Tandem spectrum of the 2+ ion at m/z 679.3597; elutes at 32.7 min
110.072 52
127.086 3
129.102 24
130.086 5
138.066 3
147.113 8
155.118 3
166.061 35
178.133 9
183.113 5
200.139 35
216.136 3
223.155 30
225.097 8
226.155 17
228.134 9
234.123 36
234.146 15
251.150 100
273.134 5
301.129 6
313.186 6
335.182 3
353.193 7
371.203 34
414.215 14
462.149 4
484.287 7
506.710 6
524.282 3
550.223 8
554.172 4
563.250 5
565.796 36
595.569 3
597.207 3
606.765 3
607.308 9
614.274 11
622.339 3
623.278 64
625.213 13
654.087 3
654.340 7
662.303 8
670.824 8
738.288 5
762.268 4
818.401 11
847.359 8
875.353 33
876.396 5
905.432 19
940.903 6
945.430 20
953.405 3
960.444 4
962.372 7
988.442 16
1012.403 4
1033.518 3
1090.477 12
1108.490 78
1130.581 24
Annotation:
mz,ion
129.10,y1-H2O
130.09,y1-NH3
147.11,y1
200.14,a2
228.13,b2
565.80,y10^2+
607.31,y5
622.34,y11^2+
818.40,y7
905.43,y8
1033.52,y9
1130.58,y10
Call: NLPKSPNPSFEK [99%]
Modified residues: none
Precursor mass error: +0.8 ppm
Share of listed intensity explained: 20%
Bonds covered: 7 of 11
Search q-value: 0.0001
Observed mass: 1356.705 Da
Order not shown by the fragments: P6-N7, P8-E11

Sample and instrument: Species of origin: Mus musculus. Sample details: strain: NRAS-mutated mouse melanoma cells; material: cultured melanoma cells; medium: HAM F-12 with 10% fetal bovine serum; extract: anti-ARAF immunoprecipitation, on-bead tryptic digest. The protein sample was treated with trypsin for digestion. Mass spectrometer: Q Exactive HF-X. Fragmentation method: HCD.